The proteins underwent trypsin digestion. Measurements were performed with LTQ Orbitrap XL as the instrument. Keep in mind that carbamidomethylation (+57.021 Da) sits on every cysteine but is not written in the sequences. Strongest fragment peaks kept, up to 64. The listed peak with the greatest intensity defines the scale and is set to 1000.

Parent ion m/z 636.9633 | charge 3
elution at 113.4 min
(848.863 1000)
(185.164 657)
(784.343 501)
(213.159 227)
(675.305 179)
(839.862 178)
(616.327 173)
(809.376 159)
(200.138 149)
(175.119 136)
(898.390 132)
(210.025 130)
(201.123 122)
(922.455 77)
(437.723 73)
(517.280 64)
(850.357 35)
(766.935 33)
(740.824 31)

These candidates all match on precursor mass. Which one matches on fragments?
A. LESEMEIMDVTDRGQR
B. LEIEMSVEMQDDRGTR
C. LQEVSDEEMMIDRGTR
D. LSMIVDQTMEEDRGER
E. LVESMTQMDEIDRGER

E - LVESMTQMDEIDRGER.

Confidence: near certain, 99%
Annotated peaks: 175.119: y1, 185.164: a2, 213.159: b2, 437.723: y7++, 517.280: y4, 675.305: y11++, 740.824: y12++, 784.343: y13++, 839.862: y14-H2O++, 848.863: y14++, 898.390: y15++